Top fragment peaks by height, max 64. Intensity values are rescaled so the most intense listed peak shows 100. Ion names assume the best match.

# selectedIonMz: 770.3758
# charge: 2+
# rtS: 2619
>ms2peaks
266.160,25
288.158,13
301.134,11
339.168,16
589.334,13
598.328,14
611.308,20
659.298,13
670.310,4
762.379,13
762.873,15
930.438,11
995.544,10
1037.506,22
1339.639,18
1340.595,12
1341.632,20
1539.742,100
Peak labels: 1037.506 y8 | 1339.639 y11 | 670.310 y11^2 | 288.158 b3 | 930.438 b9 | 266.160 y2-H2O | 598.328 b6-H2O | 1539.742 parent
Sequence: SISSQIENAYYHK
P(correct): 90%
PTMs: none
Formula: C68H102N18O23
Calculated mass: 1538.7365 Da
Precursor error: +0.3 ppm
Intensity explained: 59%
Cleavages seen: 4 of 12
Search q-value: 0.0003
Protein: MG2 domain-containing protein (Fjoh_1434, A5FK07)
Residues: 343-355
Taxon: Flavobacterium johnsoniae
Order taken from the database: S1-I2, S4-Q5, I6-A9, Y10-K13

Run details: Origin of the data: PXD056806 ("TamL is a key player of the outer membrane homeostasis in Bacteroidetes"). The biological source of the sample is Flavobacterium johnsoniae. Sample conditions: medium: CYE medium. Protein digestion was performed with trypsin. MS instrument: timsTOF Pro.